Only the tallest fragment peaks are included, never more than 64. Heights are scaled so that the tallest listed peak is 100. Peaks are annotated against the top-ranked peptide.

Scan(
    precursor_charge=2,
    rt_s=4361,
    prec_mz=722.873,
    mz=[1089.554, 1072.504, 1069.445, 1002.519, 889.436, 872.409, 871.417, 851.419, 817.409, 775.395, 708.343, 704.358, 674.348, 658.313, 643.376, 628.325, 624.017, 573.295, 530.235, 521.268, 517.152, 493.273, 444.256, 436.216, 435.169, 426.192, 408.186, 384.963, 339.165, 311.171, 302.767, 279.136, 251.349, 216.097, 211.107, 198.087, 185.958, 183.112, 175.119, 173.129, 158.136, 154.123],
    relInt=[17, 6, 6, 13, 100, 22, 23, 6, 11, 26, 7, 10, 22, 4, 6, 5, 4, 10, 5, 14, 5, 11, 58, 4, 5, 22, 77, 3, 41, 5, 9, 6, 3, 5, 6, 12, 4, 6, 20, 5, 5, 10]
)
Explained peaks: 175.119 (y1 +R), 444.256 (y4 +PTA), 573.295 (y5 +E), 674.348 (y6 +T), 775.395 (y7 +T), 889.436 (y8 +N), 1002.519 (y9 +I), 1089.554 (y10 +S), 872.409 (y8-NH3), 436.216 (y8-H2O^2), 211.107 (b2-NH3), 339.165 (b3-NH3), 198.087 (int(QS-H2O)), 216.097 (int(QS))
First choice: QVQSINTTEPTAR (confidence 0.99)
Explained intensity: 56% | Cleavages seen: 8 of 12 | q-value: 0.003 | From protein: Uncharacterized protein (CHLRE_12g517050v5, A8J6A9) | Stretches of unproven order: Q1-Q3, P10-A12

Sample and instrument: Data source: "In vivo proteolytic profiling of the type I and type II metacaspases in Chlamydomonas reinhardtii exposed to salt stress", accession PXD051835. Organism: Chlamydomonas reinhardtii. Sample details: material: cells; extract: N-terminal peptides enriched by strong cation exchange; mix: wild type (light label) and metacaspase mutant (heavy label). The sample was digested using trypsin. Fragmentation: HCD; instrument: Q Exactive HF.